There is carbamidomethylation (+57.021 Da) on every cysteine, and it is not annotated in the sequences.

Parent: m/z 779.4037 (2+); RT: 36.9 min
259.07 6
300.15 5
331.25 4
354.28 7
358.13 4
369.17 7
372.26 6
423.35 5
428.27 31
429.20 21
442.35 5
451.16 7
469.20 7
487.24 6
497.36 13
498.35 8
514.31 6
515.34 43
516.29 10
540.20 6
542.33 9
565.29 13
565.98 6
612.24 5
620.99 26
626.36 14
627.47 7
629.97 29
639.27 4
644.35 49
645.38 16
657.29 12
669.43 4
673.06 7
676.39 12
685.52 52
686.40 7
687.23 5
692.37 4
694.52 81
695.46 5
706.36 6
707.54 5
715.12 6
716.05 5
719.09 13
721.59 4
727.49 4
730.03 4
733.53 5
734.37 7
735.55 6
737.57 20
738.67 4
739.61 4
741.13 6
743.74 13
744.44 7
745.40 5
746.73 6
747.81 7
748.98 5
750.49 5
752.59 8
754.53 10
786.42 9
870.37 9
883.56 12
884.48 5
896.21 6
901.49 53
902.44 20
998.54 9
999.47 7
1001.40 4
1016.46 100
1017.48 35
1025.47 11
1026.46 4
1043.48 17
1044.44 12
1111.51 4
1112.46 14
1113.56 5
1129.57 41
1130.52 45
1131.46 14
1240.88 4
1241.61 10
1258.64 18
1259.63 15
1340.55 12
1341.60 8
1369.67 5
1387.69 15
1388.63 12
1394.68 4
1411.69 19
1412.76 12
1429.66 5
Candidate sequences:
1. AVEELDEKESPLAK [99%]
Monoisotopic mass: 1556.7934 Da; From protein: Polyadenylate-binding protein (TCDM_00069, V5DUJ1); Position in protein: 240-253; Protein's organism: Trypanosoma cruzi; Neutral mass: 1556.793 Da; Order taken from the database: A1-V2
Assignments: 300.15 is b3 | 331.25 is y3 | 428.27 is y4 | 429.20 is b4 | 497.36 is y5-H2O | 514.31 is a5 | 515.34 is y5 | 516.29 is y5 iso1 | 542.33 is b5 | 565.29 is y10^2 | 620.99 is y11-H2O^2 | 626.36 is y6-H2O | 627.47 is y6-H2O iso1 | 629.97 is y11^2 | 639.27 is b6-H2O | 644.35 is y6 | 645.38 is y6 iso1 | 657.29 is b6 | 685.52 is y12-H2O^2 | 694.52 is y12^2 | 754.53 is y7-H2O | 786.42 is b7 | 883.56 is y8-H2O | 901.49 is y8 | 902.44 is y8 iso1 | 998.54 is y9-H2O | 1016.46 is y9 | 1017.48 is y9 iso1 | 1025.47 is b9-H2O | 1043.48 is b9 | 1044.44 is b9 iso1 | 1111.51 is y10-H2O | 1112.46 is b10-H2O | 1129.57 is y10 | 1130.52 is b10 | 1131.46 is b10 iso1 | 1241.61 is y11-NH3 | 1258.64 is y11 | 1259.63 is y11 iso1 | 1340.55 is b12 | 1341.60 is b12 iso1 | 1369.67 is y12-H2O | 1387.69 is y12 | 1388.63 is y12 iso1 | 1394.68 is b13-NH3 | 1411.69 is b13 | 1412.76 is b13 iso1

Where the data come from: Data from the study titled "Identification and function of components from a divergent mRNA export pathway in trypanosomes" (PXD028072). Sample organism: Trypanosoma cruzi Dm28c. Recorded for this sample: strain: Dm28c; genotype: wild type. The proteins underwent trypsin digestion. The measurements were made on LTQ Orbitrap XL ETD. Fragments were measured at unit resolution, so match them within 0.5 m/z.